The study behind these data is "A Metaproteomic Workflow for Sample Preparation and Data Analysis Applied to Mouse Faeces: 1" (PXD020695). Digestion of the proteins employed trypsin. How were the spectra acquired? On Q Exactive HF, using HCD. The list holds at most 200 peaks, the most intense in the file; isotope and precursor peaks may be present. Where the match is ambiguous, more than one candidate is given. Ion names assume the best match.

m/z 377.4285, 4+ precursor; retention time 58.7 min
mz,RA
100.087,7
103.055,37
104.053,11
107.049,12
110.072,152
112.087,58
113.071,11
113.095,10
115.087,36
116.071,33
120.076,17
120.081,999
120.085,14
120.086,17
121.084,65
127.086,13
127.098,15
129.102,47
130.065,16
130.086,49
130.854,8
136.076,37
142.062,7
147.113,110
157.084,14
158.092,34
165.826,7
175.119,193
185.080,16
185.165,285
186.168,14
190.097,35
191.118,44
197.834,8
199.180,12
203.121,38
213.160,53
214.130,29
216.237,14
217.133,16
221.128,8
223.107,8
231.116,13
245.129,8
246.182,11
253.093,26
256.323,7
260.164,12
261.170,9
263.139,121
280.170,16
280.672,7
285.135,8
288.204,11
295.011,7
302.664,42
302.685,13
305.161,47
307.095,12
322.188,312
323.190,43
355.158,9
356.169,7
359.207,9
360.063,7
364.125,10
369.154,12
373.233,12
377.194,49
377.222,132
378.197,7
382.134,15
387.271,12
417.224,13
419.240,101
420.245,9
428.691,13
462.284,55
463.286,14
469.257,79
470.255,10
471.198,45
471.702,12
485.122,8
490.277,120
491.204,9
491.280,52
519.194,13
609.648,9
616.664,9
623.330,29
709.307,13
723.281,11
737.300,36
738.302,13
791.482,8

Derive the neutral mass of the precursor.
The neutral mass is 1505.685 Da, from (m/z − 1.00728) × 4.

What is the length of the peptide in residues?
Residue count: 12.

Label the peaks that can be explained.
175.119 [y1], 322.188 [y2], 469.257 [y3], 623.330 [y5], 356.169 [b3], 471.198 [b4], 737.300 [b6], 369.154 [b6++], 158.092 [y1-NH3], 305.161 [y2-NH3], 191.118 [a2], 709.307 [a6], 217.133 [int(PF-CO)], 245.129 [int(PF)], 253.093 [int(HD)], 285.135 [int(FH)], 364.125 [int(HDE-H2O)], 382.134 [int(HDE)], 519.194 [int(HDEH)], 110.072 [H immonium], 112.087 [R-NH3 immonium], 120.081 [F immonium], 121.084 [F immonium isotope], 323.190 [y2 isotope], 738.302 [b6 isotope]

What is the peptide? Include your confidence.
AFHDEHFGPFFR (confident, 99%)

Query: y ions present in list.
y1, y2, y3 and y5.